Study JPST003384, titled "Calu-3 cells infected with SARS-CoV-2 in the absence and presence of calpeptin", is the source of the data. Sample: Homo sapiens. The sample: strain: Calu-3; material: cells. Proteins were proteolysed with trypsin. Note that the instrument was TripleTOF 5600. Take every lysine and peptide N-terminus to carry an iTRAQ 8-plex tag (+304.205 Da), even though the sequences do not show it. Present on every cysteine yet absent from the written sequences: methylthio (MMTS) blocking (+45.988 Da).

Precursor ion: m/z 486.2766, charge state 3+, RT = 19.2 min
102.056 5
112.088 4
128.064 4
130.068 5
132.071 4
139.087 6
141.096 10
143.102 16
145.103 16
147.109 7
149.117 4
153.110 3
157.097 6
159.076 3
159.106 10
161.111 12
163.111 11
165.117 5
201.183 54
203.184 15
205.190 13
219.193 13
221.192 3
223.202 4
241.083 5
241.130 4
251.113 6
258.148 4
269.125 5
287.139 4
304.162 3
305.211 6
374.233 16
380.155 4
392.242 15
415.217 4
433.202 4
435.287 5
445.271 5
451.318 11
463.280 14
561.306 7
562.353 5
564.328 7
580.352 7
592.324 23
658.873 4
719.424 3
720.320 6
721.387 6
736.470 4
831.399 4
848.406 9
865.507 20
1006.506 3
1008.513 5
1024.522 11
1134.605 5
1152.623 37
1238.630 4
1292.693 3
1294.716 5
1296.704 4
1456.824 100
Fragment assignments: {"451.318": "y1", "580.352": "y2", "736.470": "y3", "865.507": "y4", "392.242": "b1", "463.280": "b2", "592.324": "b3", "1006.506": "b6", "562.353": "y2-H2O", "719.424": "y3-NH3", "445.271": "b2-H2O", "435.287": "a2", "564.328": "a3", "1456.824": "precursor", "102.056": "imm. E", "112.088": "imm. R-NH3", "305.211": "cleaved tag"}
Putative peptide: SAEEREK
Confidence in the match: confident, 99%
Calculated monoisotopic mass: 1455.8143 Da
Matched intensity: 38%
Backbone bonds with an ion: 6 of 6
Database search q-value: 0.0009
Precursor neutral mass: 1455.808 Da